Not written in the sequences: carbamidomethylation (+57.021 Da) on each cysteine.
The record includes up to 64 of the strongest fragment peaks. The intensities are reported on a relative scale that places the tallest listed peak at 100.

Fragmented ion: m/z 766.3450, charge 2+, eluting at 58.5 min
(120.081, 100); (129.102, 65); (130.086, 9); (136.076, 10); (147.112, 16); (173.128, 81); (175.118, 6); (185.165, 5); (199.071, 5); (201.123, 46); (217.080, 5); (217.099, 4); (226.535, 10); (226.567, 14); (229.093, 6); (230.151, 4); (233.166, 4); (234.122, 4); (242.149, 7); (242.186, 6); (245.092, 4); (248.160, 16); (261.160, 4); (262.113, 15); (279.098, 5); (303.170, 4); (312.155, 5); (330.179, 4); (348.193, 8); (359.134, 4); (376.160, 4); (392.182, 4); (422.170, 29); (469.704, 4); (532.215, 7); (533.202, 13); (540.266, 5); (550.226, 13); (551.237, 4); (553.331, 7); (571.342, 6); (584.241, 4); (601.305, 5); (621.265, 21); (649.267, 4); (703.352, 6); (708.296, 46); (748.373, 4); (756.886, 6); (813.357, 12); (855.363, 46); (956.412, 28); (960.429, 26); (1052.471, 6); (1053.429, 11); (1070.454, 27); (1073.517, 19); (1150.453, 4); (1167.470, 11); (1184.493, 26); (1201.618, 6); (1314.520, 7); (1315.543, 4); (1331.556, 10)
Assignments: imm(F) = 120.081 | a(2) = 173.128 | y(1)-H2O = 129.102 | b(2) = 201.123 | y(7) = 855.363 | y(6) = 708.296 | y(3) = 422.170 | y(8) = 956.412 | y(9) = 1070.454 | y(10) = 1184.493 | y(5) = 621.265 | y(1) = 147.112 | y(4) = 550.226 | y(4)-NH3 = 533.202 | y(10)-NH3 = 1167.470 | y(9)-NH3 = 1053.429 | y(11) = 1331.556 | y(1)-NH3 = 130.086 | b(3) = 348.193 | y(4)-H2O = 532.215 | int. NN = 229.093 | int. FNN = 376.160 | y(8)-H2O^2+ = 469.704 | int. LF = 261.160 | int. LF-CO = 233.166 | y(10)-NH3^2+ = 584.241 | b(3)-H2O = 330.179
Candidate sequences:
- SLFNNTFSAQCDK - very strong, 99%
PTMs: only the fixed ones
Explained intensity: 71%
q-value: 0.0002
Species: Fervidobacterium pennivorans

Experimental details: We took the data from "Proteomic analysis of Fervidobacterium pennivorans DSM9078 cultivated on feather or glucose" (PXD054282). Species of origin: Fervidobacterium pennivorans DSM 9078. Experimental condition: strain: DSM 9078; genome: CP003260. Proteolysis was carried out with trypsin. The mass spectrometer used for acquisition was Orbitrap Exploris 480.